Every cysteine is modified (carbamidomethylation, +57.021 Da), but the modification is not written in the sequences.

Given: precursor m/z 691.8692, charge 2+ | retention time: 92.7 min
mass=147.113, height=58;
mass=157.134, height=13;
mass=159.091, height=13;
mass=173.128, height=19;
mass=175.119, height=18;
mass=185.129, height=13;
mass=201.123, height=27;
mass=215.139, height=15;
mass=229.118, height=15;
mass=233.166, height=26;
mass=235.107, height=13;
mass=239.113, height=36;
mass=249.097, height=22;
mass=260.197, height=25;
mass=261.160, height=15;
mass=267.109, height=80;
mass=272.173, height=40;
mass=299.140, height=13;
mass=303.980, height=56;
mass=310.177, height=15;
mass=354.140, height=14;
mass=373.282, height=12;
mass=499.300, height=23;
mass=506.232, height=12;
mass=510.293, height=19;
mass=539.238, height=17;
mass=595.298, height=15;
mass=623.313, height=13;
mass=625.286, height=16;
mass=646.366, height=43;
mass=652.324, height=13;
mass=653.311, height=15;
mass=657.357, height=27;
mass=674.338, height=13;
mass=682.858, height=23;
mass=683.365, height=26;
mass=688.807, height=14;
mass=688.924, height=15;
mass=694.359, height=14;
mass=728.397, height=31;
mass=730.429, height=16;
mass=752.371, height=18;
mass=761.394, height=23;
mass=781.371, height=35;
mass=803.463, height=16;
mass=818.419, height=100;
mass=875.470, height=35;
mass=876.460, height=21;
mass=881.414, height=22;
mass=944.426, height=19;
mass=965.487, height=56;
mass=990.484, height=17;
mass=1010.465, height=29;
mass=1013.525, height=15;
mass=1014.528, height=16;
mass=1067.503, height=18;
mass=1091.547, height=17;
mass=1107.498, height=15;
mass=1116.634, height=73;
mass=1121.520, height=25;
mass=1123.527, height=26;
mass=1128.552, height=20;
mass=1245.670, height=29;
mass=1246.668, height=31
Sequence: HESLWVEELLK
Conf.: 99%
Mods: none
Molecular formula: C64H99N15O19
Mass error: -0.2 ppm
Intensity explained: 34%
Precursor neutral mass: 1381.724 Da
Fragment matches: 147.113 -> y1+, 260.197 -> y2+, 373.282 -> y3+, 730.429 -> y6+, 1116.634 -> y9+, 1245.670 -> y10+, 267.109 -> b2+, 354.140 -> b3+, 653.311 -> b5+, 752.371 -> b6+, 881.414 -> b7+, 1010.465 -> b8+, 249.097 -> b2-H2O+, 239.113 -> a2+, 682.858 -> precursor-H2O++, 159.091 -> immonium W, 683.365 -> precursor-H2O++ 13C, 1246.668 -> y10+ 13C

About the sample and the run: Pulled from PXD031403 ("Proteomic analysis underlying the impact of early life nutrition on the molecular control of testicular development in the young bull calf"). Source organism: Bos taurus. The sample: material: testes parenchyma. Proteins were proteolysed with trypsin. The instrument was Q Exactive, and the fragmentation method was HCD.